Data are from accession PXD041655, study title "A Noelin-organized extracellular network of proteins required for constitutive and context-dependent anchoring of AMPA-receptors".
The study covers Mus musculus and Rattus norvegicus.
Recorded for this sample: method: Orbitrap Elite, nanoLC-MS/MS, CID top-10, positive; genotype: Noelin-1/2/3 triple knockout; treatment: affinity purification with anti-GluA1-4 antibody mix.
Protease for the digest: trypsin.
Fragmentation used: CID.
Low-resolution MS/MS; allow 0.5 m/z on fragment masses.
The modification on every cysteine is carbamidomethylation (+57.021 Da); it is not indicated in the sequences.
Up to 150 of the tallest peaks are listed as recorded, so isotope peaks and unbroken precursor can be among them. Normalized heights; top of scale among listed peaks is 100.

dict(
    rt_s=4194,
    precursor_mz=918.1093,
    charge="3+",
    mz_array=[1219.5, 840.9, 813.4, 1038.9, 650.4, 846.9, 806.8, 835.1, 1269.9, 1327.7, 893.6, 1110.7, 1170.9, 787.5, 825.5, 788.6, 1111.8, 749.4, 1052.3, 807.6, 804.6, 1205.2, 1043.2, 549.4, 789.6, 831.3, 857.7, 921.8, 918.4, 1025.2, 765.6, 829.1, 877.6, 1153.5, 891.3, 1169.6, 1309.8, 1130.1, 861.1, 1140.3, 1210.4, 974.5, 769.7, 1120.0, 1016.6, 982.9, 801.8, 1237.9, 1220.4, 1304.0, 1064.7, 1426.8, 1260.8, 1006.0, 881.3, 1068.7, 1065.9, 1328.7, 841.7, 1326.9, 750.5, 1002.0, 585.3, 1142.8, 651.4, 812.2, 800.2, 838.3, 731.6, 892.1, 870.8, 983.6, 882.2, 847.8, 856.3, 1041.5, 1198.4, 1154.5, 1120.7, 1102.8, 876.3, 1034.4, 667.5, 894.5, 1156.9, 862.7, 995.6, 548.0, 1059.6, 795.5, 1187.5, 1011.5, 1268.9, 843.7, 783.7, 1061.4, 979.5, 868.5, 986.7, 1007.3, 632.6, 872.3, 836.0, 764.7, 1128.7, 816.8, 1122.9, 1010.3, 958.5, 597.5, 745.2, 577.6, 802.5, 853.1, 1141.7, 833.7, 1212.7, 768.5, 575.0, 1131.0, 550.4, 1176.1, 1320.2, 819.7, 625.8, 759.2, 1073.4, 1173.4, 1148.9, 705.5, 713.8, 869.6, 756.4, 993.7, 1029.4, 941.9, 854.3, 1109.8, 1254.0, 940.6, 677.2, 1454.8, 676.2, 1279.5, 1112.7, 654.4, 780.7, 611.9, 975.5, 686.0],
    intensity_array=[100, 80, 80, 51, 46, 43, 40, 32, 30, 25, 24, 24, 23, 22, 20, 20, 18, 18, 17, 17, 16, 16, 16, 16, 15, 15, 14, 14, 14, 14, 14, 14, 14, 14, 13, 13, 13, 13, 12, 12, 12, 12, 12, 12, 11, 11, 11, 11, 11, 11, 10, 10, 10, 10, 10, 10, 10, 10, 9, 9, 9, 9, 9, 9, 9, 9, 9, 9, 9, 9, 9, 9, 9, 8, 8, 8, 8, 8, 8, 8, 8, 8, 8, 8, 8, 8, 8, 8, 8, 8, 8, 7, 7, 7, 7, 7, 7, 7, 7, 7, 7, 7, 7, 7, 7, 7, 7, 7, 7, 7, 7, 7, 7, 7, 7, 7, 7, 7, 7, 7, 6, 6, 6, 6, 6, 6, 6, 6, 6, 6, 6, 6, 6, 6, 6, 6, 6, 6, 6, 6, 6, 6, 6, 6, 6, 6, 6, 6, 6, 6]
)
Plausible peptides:
* LTTPTYGDLNHLVSATM[Oxidation]S[Formyl]GVTTCLR (low)
* LTTPTYGDLNHLVSAT[Formyl]M[Oxidation]SGVTTCLR (low)
Identified fragments (top candidate): 549.4 (y4) | 550.4 (y4 M+1) | 650.4 (y5) | 651.4 (y5 M+1) | 749.4 (y6) | 750.5 (y6 M+1) | 813.4 (y22(3+)) | 846.9 (y23(3+)) | 1038.9 (y19(2+)) | 1052.3 (b20(2+)) | 1059.6 (b10-NH3) | 1068.7 (y9) | 1102.8 (b21(2+)) | 1120.0 (y20(2+)) | 1169.6 (y10) | 1170.9 (y21(2+)) | 1219.5 (y22(2+)) | 1269.9 (y23(2+)) | 1320.2 (y24(2+)) | 1327.7 (y12) | 1328.7 (y12 M+1) | 1426.8 (y13)